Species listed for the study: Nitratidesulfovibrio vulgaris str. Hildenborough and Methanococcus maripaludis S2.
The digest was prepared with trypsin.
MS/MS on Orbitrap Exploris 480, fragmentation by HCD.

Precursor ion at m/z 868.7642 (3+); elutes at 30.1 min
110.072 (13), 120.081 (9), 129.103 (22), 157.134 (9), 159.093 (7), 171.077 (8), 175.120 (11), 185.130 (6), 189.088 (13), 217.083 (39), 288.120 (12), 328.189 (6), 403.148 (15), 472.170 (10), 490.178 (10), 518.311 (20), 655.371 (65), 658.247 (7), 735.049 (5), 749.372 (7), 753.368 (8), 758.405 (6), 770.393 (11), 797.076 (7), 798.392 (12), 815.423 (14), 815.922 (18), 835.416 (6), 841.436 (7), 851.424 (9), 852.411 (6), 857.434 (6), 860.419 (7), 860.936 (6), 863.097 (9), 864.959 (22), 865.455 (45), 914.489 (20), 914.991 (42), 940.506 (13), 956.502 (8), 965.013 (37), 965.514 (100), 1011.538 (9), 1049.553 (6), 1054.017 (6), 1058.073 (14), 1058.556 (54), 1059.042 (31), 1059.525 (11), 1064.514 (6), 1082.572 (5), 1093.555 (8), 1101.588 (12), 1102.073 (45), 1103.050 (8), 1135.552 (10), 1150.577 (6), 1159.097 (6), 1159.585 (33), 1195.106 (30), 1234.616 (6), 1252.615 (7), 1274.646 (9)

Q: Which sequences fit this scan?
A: TDADSWTVVNRYNAAGLDHPVFR - 99%

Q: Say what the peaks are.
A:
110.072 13 Imm-H
120.081 9 Imm-F
129.103 22 ?
157.134 9 ?
159.093 7 Imm-W
171.077 8 ?
175.120 11 y1
185.130 6 ?
189.088 13 a2
217.083 39 b2
288.120 12 b3
328.189 6 y5++
403.148 15 b4
472.170 10 b5-H2O
490.178 10 b5
518.311 20 y4
655.371 65 y5
658.247 7 b6-H2O
735.049 5 ?
749.372 7 ?
753.368 8 y6-NH3
758.405 6 y13++
770.393 11 y6
797.076 7 ?
798.392 12 ?
815.423 14 y14++
815.922 18 y14++ iso1
835.416 6 ?
841.436 7 ?
851.424 9 ?
852.411 6 ?
857.434 6 ?
860.419 7 ?
860.936 6 ?
863.097 9 p-NH3+++
864.959 22 y15++
865.455 45 ?
914.489 20 y16++
914.991 42 y16++ iso1
940.506 13 y8
956.502 8 y17-NH3++
965.013 37 y17++
965.514 100 ?
1011.538 9 y9
1049.553 6 y18-NH3++
1054.017 6 ?
1058.073 14 ?
1058.556 54 ?
1059.042 31 ?
1059.525 11 ?
1064.514 6 ?
1082.572 5 y10
1093.555 8 ?
1101.588 12 ?
1102.073 45 ?
1103.050 8 ?
1135.552 10 ?
1150.577 6 y20-NH3++
1159.097 6 y20++
1159.585 33 ?
1195.106 30 ?
1234.616 6 ?
1252.615 7 ?
1274.646 9 ?

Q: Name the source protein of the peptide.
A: Protein DVU_0535 (DVU_0535, P33389, Nitratidesulfovibrio vulgaris), residues 84 to 106.

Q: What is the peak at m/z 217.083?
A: The peak at m/z 217.083 comes from b2, that is, the first 2 residues (TD), charge 1+.

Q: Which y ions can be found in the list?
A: y1, y4, y5, y6, y8, y9, y10, y13, y14, y15, y16, y17 and y20.

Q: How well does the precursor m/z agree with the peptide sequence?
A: The computed m/z is 868.7578; the error is therefore +7.3 ppm.